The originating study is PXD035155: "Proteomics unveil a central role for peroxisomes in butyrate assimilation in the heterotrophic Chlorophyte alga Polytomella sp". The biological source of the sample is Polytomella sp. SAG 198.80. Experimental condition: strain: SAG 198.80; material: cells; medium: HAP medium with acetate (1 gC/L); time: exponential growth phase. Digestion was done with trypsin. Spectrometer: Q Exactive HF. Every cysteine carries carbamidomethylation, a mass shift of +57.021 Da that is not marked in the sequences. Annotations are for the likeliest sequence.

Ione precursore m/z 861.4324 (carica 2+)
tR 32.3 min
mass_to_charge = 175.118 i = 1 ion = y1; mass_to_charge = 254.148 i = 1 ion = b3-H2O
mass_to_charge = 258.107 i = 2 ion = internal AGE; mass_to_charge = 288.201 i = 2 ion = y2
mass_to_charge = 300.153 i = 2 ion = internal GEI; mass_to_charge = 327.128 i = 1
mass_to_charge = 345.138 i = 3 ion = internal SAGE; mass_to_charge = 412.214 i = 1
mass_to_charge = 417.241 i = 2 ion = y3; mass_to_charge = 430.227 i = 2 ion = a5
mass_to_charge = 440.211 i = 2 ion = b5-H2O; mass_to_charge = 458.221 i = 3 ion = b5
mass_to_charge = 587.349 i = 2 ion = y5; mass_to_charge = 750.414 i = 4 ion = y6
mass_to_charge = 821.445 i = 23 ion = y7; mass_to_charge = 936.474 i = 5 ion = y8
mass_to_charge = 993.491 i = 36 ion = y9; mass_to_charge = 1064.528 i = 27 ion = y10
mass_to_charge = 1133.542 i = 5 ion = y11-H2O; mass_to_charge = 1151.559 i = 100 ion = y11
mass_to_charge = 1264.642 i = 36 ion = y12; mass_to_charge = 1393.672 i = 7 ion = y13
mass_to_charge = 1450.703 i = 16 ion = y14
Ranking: {"LSAGEISAGDAYAVEIR": 0.99}
Modifications: none
Molecular formula: C74H120N20O27
Calculated mass: 1720.8632 Da
Precursor mass error: -7.5 ppm
Explained intensity: 99%
Backbone bonds with an ion: 13 of 16
Order not fixed by the main ion series: L1-A3, A13-V14